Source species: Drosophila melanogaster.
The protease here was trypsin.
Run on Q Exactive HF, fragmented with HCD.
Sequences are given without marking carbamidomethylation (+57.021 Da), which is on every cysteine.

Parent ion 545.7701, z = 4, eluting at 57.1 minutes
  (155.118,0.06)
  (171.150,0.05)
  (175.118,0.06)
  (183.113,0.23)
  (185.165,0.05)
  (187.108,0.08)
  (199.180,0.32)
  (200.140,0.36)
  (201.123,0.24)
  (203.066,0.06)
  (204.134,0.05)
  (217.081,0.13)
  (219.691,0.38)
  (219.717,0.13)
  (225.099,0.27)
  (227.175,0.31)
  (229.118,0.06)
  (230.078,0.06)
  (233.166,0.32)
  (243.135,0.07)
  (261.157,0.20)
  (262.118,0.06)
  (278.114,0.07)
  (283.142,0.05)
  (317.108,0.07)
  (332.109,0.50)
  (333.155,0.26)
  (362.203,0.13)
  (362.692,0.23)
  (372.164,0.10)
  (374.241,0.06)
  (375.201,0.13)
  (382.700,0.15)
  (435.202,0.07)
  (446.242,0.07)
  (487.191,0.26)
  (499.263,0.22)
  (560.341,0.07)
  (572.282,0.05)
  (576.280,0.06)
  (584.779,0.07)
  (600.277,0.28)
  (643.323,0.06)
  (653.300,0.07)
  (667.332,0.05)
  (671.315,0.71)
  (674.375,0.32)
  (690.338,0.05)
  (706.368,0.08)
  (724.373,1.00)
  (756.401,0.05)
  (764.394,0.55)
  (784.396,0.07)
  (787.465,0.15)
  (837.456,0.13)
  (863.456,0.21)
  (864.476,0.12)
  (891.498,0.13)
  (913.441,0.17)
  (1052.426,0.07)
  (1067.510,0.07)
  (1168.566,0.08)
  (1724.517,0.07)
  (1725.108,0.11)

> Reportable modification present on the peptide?
No modification to report.

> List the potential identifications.
SHFDLAIEVTDDLPQHGTGK, probability 99%

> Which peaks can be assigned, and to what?
187.108 -> y2-NH3, 204.134 -> y2, 225.099 -> b2, 332.109 -> TDD internal, 362.203 -> y4, 362.692 -> y7^2, 372.164 -> b3, 487.191 -> b4, 499.263 -> y5, 572.282 -> a5, 584.779 -> y11^2, 600.277 -> b5, 643.323 -> a6, 653.300 -> b6-H2O, 671.315 -> b6, 706.368 -> y7-H2O, 724.373 -> y7, 756.401 -> a7, 784.396 -> b7, 837.456 -> y8, 913.441 -> b8, 1067.510 -> y10, 1168.566 -> y11

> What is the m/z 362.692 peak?
What appears at m/z 362.692 is y7^2, namely the last 7 residues (PQHGTGK), charge 2+.

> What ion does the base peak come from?
The m/z 724.373 peak is y7, meaning the last 7 residues (PQHGTGK), charge 1+.